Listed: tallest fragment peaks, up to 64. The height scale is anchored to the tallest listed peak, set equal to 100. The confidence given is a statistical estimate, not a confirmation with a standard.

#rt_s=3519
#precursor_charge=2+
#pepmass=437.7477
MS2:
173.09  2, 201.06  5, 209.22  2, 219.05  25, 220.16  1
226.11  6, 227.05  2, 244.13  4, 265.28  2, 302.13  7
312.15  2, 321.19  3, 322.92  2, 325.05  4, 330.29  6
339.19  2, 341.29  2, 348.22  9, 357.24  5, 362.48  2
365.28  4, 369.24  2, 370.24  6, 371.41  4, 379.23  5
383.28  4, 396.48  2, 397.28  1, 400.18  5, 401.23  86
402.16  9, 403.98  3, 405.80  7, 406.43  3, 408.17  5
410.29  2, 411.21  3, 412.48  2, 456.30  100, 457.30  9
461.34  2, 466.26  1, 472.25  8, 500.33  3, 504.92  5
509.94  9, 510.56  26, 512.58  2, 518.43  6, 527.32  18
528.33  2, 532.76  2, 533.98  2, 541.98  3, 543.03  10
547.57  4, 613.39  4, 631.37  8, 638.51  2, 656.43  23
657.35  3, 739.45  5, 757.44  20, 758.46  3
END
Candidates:
  DKLVAETV | 0.99
Mods: none
Theoretical neutral mass: 873.4807 Da
Mass error: +0.1 ppm
Explained intensity: 65%
Source protein: Heat shock protein homolog pss1 (pss1, O59838)
Position in protein: 570-577
Species: Schizosaccharomyces pombe
Measured neutral mass: 873.481 Da
Fragment annotation: b4 at 456.30 | y4-H2O at 401.23 | y2 at 219.05 | b6 at 656.43 | b7 at 757.44 | b5 at 527.32 | y4-H2O isotope at 402.16 | y3 at 348.22 | b4 isotope at 457.30 | y6 at 631.37 | b2-H2O at 226.11 | b3 at 357.24 | b7-H2O at 739.45 | y6-H2O at 613.39 | b2 at 244.13 | b7 isotope at 758.46 | y5-H2O at 500.33 | b6 isotope at 657.35 | b5 isotope at 528.33 | b3-H2O at 339.19

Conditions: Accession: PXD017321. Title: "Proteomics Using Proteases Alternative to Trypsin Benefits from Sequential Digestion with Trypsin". Species: Schizosaccharomyces pombe OY26. Conditions of this sample: strain: oy26; material: whole cell lysate; extract: in-gel digest with AspN. The peptides come from proteins digested with Asp-N. Acquired on LTQ Orbitrap Elite with CID. Fragments were measured at unit resolution, so match them within 0.5 m/z.